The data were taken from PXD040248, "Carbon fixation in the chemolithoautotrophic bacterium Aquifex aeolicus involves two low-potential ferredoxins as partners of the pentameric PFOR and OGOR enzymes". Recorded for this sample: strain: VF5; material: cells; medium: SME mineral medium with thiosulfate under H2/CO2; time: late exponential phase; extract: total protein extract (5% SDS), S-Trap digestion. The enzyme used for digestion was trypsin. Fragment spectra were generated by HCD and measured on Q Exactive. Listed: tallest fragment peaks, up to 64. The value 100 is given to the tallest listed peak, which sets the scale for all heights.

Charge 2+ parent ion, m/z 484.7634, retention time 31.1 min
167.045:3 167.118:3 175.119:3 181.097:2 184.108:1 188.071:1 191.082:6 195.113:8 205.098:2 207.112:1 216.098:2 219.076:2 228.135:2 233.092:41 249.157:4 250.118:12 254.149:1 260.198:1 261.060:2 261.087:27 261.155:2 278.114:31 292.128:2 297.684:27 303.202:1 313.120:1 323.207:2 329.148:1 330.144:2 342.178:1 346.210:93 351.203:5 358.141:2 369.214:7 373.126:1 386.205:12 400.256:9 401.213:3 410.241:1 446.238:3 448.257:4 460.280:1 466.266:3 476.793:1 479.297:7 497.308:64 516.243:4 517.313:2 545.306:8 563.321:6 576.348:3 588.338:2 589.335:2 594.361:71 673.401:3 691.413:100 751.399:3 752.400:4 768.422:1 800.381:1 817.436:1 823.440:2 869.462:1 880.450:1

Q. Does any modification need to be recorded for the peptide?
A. No modification to report.

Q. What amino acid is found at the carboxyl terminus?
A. Lysine, written K.

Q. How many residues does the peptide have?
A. 9 residues in total.

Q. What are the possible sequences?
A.
  YNPPPPGVK, 0.99

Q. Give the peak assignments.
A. internal PP-28 = 167.118, internal PP = 195.113, y5^2 = 249.157, a2 = 250.118, internal PGV = 254.149, b2-17 = 261.087, b2 = 278.114, y6^2 = 297.684, y3 = 303.202, y7^2 = 346.210, internal PPGV = 351.203, b3-17 = 358.141, y4 = 400.256, internal PPPPG = 446.238, internal PPPGV = 448.257, y5 = 497.308, internal PPPPGV = 545.306, y6 = 594.361, y7 = 691.413

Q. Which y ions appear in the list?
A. y3, y4, y5, y6 and y7.